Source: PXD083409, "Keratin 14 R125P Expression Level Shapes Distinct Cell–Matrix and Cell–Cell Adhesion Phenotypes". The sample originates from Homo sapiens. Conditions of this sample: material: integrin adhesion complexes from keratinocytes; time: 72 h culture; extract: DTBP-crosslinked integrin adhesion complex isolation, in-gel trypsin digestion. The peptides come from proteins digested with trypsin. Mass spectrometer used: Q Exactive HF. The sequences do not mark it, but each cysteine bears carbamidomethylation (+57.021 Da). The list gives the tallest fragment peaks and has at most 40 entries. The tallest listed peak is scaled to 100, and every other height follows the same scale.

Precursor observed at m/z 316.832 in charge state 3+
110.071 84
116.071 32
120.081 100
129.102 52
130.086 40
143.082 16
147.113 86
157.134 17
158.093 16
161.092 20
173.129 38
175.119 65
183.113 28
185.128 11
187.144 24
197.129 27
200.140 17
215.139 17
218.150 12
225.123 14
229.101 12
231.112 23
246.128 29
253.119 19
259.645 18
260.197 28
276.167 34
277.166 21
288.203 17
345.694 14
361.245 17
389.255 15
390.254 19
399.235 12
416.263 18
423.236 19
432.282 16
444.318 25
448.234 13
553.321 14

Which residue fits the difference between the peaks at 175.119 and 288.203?
The spacing comes out at 113.084. That corresponds to leucine or isoleucine (L/I), residue mass 113.084.

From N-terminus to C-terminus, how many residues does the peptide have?
The peptide is 7 residues long.

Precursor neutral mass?
The expression (m/z − 1.00728) × 3 evaluates to 947.474 Da.

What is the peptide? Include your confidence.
{"[Gln->pyro-Glu]-QFHHQLR": "very high"}

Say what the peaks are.
110.07 = imm H, 120.08 = imm F, 158.09 = y1-NH3, 175.12 = y1, 231.11 = a2, 277.17 = y4 2+, 288.20 = y2, 345.69 = y5 2+, 399.24 = y3-NH3, 416.26 = y3, 553.32 = y4

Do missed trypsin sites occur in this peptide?
No site was missed.